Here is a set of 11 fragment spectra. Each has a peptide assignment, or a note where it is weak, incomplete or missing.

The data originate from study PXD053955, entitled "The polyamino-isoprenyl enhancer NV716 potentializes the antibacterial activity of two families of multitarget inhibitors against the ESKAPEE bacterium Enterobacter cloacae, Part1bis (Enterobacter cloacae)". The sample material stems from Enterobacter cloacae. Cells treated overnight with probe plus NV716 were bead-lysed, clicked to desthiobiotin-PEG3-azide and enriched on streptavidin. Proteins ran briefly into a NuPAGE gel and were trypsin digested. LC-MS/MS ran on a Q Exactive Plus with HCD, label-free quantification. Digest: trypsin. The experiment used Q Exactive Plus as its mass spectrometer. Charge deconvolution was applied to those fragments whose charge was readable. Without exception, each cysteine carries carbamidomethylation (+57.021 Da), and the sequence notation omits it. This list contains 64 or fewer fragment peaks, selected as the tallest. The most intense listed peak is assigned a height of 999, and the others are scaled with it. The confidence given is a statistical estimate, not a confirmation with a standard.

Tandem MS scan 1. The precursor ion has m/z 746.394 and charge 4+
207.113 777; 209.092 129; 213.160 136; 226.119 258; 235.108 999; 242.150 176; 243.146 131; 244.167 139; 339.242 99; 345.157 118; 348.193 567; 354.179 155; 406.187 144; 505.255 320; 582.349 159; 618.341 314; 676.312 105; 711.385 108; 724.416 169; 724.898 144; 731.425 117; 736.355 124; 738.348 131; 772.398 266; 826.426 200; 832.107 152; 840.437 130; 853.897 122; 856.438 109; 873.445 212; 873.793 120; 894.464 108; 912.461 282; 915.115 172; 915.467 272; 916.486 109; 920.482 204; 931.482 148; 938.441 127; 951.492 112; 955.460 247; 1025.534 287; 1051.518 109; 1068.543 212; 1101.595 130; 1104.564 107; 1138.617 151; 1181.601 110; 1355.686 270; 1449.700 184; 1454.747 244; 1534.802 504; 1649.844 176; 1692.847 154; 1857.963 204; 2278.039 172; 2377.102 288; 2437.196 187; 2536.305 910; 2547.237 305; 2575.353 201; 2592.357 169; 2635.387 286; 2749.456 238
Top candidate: AYIVSQGHLIAHGTPQQILEDEHVK[+43.0058]R
Match probability: 40%
Marked peaks: y4 at 582.349, y5 at 711.385, y6 at 826.426, y7 at 955.460, y8 at 1068.543, y12 at 1534.802, y14 at 1692.847, y15^2+ at 915.467, y22 at 2536.305, y23 at 2635.387, b2 at 235.108, b3 at 348.193, b8 at 856.438, b14^2+ at 724.898, y7-17 at 938.441, y8-17 at 1051.518, b9-18 at 951.492, a2 at 207.113, int IV at 213.160, int PQ at 226.119, int QI at 242.150, int PQQ at 354.179

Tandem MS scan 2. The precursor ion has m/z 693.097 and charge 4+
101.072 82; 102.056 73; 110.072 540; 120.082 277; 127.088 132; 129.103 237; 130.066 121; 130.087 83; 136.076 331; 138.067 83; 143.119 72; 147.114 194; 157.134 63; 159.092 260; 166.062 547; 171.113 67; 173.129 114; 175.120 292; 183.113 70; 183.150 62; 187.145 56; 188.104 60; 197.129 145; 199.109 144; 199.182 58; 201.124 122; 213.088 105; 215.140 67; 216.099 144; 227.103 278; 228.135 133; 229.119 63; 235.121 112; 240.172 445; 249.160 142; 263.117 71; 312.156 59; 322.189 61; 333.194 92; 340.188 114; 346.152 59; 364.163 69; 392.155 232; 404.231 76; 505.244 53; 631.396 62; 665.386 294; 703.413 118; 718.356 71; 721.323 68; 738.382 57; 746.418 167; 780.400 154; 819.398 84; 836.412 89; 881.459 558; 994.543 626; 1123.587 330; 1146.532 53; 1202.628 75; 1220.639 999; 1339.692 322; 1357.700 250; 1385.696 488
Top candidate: NTLLHEQWCDLLEANSVDSVK[+43.0058]VR
Match probability: 40%
Marked peaks: y1 at 175.120, y5 at 631.396, y6 at 746.418, b2 at 216.099, b3-17 at 312.156, b7-17 at 819.398, a2 at 188.104, imm(Q) at 101.072, imm(E) at 102.056, imm(H) at 110.072, imm(W) at 159.092

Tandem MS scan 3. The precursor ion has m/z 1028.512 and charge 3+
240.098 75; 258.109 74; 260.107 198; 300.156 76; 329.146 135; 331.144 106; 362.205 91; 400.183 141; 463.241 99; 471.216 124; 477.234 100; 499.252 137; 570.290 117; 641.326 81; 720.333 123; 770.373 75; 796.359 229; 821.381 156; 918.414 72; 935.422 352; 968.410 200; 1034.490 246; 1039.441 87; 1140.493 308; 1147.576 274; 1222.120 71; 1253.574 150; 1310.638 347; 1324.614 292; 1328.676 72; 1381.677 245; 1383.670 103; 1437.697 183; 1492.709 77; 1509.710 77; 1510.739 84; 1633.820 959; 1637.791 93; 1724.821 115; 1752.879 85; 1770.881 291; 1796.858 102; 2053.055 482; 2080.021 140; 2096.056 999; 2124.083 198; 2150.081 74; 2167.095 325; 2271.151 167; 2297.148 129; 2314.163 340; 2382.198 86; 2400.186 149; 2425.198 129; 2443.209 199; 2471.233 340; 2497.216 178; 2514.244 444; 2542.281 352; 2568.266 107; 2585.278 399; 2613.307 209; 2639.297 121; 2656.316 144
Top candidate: VAEQAAAEFAPGK[+43.0058]HPVIAITAGDNAGSYER
Match probability: 85%
PTMs: carbamylation on K13 | Order not shown by the fragments: V1-E3, P11-K13, P15-V16, G22-D23, N24-R30
Marked peaks: y7 at 796.359, y9 at 968.410, y10 at 1039.441, y11 at 1140.493, y12 at 1253.574, y13 at 1324.614, y14 at 1437.697, y16 at 1633.820, y17 at 1770.881, y20 at 2096.056, y21 at 2167.095, y22 at 2314.163, y23 at 2443.209, y24 at 2514.244, y25 at 2585.278, y26 at 2656.316, b3 at 300.156, b5 at 499.252, b6 at 570.290, b7 at 641.326, b8 at 770.373, y17-18 at 1752.879, y21-17 at 2150.081, y22-17 at 2297.148, y23-18 at 2425.198, y24-17 at 2497.216, y25-17 at 2568.266, y26-17 at 2639.297, b23-17 at 2271.151, b28-18^2+ at 1381.677, int EQ-18 at 240.098, int EQ at 258.109, int AEQ at 329.146, int AEQA at 400.183, int PGK[+43.0058]H at 463.241

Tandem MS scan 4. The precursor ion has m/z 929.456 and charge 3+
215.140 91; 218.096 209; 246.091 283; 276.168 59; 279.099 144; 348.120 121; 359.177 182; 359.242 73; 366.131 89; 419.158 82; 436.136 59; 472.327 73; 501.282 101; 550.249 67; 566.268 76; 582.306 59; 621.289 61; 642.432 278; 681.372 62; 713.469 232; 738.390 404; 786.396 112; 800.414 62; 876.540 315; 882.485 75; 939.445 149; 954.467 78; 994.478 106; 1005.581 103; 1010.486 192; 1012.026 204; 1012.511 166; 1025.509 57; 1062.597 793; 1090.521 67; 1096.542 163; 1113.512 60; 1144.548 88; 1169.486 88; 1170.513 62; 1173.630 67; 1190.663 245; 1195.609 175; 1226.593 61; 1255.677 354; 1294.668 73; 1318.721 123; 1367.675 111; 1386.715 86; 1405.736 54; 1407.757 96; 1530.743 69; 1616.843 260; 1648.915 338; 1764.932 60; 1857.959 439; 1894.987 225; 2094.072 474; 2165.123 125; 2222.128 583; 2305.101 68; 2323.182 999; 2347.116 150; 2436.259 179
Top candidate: LTGYDALCM[+15.9949]QPNSGAQGEYAGLLAIR isolated at M+1
Match probability: 90%
PTMs: oxidation on M9 | Order not shown by the fragments: L1-T2, G3-D5, L7-Q10, P11-N12, G14-A15, G21-L22, A24-R26
Marked peaks: y3 at 359.242, y4 at 472.327, y6 at 642.432, y7 at 713.469, y8 at 876.540, y9 at 1005.581, y10 at 1062.597, y11 at 1190.663, y13 at 1318.721, y14 at 1405.736, y16 at 1616.843, b2 at 215.140, b5 at 550.249, b6 at 621.289, b10 at 1169.486, y11-17 at 1173.630, y16-17^2+ at 800.414, int CM[+15.9949]Q at 436.136

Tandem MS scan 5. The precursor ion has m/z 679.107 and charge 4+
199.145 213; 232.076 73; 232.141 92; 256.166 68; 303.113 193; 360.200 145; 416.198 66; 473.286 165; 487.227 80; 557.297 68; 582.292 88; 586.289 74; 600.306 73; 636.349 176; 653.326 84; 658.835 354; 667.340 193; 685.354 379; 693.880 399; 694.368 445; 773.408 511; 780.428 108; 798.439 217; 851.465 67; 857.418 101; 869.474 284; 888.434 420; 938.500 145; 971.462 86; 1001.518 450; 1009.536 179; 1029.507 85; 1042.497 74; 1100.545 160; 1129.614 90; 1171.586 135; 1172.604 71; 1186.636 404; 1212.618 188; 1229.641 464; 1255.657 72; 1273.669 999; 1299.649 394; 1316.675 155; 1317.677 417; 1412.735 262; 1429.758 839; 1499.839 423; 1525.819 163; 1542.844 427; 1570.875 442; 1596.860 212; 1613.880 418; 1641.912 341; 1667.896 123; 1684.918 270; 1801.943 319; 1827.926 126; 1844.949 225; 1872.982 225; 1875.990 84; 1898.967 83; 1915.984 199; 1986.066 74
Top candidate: VVTEGAGALACAALLSGK[+43.0058]LDHYIQGR
Match probability: 90%
PTMs: carbamylation on K18 | Order not shown by the fragments: T3-A6, G7-A8, G17-K18, G25-R26
Marked peaks: y2 at 232.141, y3 at 360.200, y4 at 473.286, y5 at 636.349, y6 at 773.408, y7 at 888.434, y8 at 1001.518, y10 at 1229.641, y11 at 1316.675, y11^2+ at 658.835, y12 at 1429.758, y13 at 1542.844, y14 at 1613.880, y15 at 1684.918, y16 at 1844.949, y17 at 1915.984, b2 at 199.145, b6 at 557.297, b8 at 685.354, b9 at 798.439, b10 at 869.474, b11 at 1029.507, b12 at 1100.545, b13 at 1171.586, y10-17 at 1212.618, y11-17 at 1299.649, y12-17 at 1412.735, y13-17 at 1525.819, y14-17 at 1596.860, y15-17 at 1667.896, y16-17 at 1827.926, y17-17 at 1898.967, b8-18 at 667.340, b9-18 at 780.428, b10-18 at 851.465, int AC at 232.076, int ALA at 256.166, int ACA at 303.113, int ALAC at 416.198

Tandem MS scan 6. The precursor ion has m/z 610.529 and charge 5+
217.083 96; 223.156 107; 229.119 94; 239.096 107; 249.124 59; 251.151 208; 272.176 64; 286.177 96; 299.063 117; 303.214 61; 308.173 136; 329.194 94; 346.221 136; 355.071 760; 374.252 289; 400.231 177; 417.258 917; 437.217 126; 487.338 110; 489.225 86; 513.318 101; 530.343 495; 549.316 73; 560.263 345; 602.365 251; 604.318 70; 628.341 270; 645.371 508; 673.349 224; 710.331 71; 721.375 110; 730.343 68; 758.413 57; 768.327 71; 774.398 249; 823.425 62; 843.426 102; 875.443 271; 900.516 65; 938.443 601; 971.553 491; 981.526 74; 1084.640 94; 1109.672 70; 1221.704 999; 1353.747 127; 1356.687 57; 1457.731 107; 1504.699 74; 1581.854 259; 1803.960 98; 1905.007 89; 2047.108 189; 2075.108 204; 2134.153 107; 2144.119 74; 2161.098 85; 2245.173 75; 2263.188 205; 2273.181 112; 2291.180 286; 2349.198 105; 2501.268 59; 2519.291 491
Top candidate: VAHECILDIRPLKEETGISELDIAK[+43.0058]R
Match probability: 90%
PTMs: carbamylation on K25 | Order not shown by the fragments: V1-H3, C5-I6, L7-D8, I9-R10, P11-E15, G17-I18, S19-E20, K25-R26
Marked peaks: y2 at 346.221, y3 at 417.258, y4 at 530.343, y5 at 645.371, b3 at 308.173, b4 at 437.217, b6 at 710.331, b8 at 938.443, b10^2+ at 604.318, b15 at 1803.960, b16 at 1905.007, b18 at 2075.108, b20 at 2291.180, b22 at 2519.291, y2-17 at 329.194, y3-17 at 400.231, y4-17 at 513.318, y5-17 at 628.341, b19-18 at 2144.119, b20-18 at 2273.181, b22-18 at 2501.268, a18 at 2047.108, a20 at 2263.188, int SE at 217.083, int LD at 229.119

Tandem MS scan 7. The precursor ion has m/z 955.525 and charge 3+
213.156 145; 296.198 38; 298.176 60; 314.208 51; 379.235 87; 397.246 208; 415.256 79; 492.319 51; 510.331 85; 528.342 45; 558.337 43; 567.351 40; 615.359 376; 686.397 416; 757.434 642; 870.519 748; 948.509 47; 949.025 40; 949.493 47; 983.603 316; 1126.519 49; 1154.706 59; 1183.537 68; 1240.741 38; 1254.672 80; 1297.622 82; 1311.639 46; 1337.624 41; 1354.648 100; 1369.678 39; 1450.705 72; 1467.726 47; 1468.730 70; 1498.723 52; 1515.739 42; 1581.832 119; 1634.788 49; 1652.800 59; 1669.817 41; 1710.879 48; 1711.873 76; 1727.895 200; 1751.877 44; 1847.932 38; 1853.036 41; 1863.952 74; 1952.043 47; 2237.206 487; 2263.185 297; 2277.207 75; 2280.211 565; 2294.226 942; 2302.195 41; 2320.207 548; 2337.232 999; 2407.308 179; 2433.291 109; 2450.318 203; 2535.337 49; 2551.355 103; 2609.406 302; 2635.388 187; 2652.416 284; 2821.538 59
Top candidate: IVTTLGPATDRDNNLEK[+43.0058]IIAAGANVVR
Match probability: 90%
PTMs: carbamylation on K17 | Order not shown by the fragments: I1-V2, P7-L15, A23-R27
Marked peaks: y5 at 558.337, y6 at 615.359, y7 at 686.397, y8 at 757.434, y9 at 870.519, y10 at 983.603, y11 at 1154.706, y21 at 2280.211, y22 at 2337.232, y23 at 2450.318, y24 at 2551.355, y25 at 2652.416, b3 at 314.208, b4 at 415.256, b5 at 528.342, b15 at 1581.832, b16 at 1710.879, y21-17 at 2263.185, y22-17 at 2320.207, y23-17 at 2433.291, y25-17 at 2635.388, b3-18 at 296.198, b4-18 at 397.246, b5-18 at 510.331, b6-18 at 567.351, b17-18 at 1863.952, b16 isotope at 1711.873

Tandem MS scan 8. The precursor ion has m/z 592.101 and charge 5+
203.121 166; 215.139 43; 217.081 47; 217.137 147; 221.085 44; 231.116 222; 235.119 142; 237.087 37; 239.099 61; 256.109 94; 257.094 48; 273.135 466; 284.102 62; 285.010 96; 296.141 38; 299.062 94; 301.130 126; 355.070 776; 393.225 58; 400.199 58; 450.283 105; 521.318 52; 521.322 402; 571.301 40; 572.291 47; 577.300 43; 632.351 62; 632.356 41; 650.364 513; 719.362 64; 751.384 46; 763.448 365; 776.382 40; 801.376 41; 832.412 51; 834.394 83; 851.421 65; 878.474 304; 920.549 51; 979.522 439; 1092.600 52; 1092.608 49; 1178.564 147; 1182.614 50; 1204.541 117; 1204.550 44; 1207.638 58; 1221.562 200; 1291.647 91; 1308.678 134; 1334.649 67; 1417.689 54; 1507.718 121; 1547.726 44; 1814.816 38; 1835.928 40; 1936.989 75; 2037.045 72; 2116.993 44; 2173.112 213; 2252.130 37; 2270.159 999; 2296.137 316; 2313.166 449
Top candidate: no peptide assigned

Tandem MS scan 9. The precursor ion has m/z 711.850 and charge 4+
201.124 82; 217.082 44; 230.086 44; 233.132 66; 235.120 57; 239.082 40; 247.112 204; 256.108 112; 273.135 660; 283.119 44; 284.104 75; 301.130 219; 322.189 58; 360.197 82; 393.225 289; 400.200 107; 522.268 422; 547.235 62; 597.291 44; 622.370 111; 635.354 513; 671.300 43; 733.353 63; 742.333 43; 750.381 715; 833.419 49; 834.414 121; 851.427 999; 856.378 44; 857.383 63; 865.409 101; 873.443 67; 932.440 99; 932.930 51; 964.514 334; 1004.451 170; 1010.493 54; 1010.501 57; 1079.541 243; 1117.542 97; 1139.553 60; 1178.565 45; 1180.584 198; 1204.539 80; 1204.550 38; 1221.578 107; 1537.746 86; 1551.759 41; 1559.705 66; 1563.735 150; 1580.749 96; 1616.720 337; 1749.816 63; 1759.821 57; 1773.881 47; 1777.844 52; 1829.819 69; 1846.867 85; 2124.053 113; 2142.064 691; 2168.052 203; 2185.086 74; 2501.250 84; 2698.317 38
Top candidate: unassigned

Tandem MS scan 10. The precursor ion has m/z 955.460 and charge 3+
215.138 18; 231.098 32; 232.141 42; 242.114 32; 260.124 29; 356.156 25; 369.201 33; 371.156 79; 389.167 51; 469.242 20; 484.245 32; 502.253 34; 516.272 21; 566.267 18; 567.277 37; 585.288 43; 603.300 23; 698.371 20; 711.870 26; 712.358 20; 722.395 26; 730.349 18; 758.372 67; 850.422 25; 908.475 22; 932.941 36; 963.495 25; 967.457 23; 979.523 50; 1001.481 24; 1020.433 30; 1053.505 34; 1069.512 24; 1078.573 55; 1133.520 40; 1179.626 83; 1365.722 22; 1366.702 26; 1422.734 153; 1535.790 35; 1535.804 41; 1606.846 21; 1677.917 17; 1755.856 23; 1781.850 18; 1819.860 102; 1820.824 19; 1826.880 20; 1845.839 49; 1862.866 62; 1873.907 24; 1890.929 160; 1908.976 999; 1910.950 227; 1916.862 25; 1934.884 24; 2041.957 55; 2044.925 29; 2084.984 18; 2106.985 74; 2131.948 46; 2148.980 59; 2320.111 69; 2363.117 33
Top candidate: SATEITLSQAPEFANK[+43.0058]IM[+15.9949]DNQFHGR
Match probability: 80%
Marked peaks: y2 at 232.141, y3 at 369.201, y4 at 516.272, y6 at 758.372, y8 at 1020.433, y9 at 1133.520, y15 at 1862.866, y16^2+ at 967.457, y18 at 2148.980, y20 at 2363.117, b3 at 260.124, b4 at 389.167, b5 at 502.253, b6 at 603.300, b19 at 2106.985, y15-17 at 1845.839, y16-17 at 1916.862, y17-17 at 2044.925, y18-64 at 2084.984, y18-17 at 2131.948, b3-18 at 242.114, b4-18 at 371.156, b5-18 at 484.245, b6-18 at 585.288, b7-18 at 698.371, int PEFANK[+43.0058] at 730.349

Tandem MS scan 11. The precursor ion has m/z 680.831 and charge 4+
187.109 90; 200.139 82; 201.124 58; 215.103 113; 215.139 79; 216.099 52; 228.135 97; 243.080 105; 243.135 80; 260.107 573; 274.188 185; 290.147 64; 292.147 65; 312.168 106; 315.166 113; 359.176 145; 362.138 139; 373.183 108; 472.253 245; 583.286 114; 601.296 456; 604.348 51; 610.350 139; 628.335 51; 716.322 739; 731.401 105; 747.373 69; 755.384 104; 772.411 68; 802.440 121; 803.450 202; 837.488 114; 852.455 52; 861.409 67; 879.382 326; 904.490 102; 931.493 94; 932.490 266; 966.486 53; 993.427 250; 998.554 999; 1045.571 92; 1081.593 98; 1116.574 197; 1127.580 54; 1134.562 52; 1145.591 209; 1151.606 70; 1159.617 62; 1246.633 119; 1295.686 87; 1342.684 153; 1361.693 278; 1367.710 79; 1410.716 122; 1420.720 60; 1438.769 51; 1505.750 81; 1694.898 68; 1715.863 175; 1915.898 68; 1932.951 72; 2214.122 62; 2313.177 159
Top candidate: no confident match